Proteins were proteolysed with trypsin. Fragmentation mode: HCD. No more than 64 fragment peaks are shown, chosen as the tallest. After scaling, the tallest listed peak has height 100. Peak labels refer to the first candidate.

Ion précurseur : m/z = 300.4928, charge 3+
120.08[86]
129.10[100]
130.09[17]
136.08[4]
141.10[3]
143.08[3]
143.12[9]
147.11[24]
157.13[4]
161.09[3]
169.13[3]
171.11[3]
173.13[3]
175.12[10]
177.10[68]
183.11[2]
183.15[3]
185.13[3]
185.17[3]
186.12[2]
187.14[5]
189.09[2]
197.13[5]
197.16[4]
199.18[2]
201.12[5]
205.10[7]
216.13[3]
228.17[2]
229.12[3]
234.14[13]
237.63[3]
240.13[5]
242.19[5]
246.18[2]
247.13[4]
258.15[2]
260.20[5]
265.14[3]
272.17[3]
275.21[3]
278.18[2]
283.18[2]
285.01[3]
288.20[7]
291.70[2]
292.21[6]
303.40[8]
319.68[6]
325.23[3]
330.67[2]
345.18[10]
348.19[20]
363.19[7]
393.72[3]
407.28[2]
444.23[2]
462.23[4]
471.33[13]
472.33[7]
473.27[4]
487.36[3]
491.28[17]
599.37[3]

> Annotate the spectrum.
- 147.11: y1+
- 234.14: y2+
- 363.19: y3+
- 491.28: y4+
- 319.68: y5++
- 348.19: y6++
- 205.10: b2+
- 129.10: y1-H2O+
- 130.09: y1-NH3+
- 216.13: y2-H2O+
- 345.18: y3-H2O+
- 473.27: y4-H2O+
- 237.63: y4-NH3++
- 177.10: a2+
- 240.13: int. KE-H2O
- 258.15: int. KE
- 462.23: int. GFKE
- 120.08: F immonium

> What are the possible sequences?
GFGFKESK [99%]

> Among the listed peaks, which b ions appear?
b2.

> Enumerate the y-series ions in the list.
y1, y2, y3, y4, y5 and y6.

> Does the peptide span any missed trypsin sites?
Number missed: 1, directly after K5.